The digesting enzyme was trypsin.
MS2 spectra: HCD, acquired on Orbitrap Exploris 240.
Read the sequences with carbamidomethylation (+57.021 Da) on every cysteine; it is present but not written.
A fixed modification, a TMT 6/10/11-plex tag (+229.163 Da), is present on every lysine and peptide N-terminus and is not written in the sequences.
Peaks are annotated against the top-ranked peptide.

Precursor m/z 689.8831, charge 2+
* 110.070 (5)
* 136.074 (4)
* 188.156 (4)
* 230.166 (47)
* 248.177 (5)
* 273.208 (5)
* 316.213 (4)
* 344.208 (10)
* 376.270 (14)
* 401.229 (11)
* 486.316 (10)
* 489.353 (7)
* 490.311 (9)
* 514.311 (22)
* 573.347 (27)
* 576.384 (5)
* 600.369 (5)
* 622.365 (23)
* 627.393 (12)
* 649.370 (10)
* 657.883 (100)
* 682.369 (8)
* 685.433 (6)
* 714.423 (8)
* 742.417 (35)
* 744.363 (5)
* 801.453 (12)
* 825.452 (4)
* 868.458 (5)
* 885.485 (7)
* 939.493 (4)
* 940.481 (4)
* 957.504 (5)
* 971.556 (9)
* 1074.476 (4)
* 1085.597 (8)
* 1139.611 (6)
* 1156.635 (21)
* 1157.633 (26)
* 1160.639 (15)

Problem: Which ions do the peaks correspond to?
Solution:
* 376.27 = y1 +K
* 490.31 = y2 +N
* 344.21 = b1 +N
* 401.23 = b2 +G
* 514.31 = b3 +L
* 627.39 = b4 +L
* 742.42 = b5 +D
* 573.35 = y3-64
* 801.45 = y5-64
* 971.56 = y7-64
* 825.45 = b6-64
* 939.49 = b7-64
* 316.21 = a1
* 486.32 = a3
* 714.42 = a5
* 657.88 = precursor-64^2+
* 230.17 = tag ion

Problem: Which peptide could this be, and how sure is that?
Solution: NGLLDM(ox)NK [very strong]

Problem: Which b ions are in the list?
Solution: b1, b2, b3, b4 and b5.

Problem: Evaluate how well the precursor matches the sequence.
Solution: By calculation the m/z is 689.8919, which means an error of -12.7 ppm.

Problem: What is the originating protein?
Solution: ERI1 exoribonuclease 3 (Eri3, Q8C460), residues 289 to 296.

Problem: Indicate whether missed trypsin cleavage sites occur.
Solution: Zero missed sites.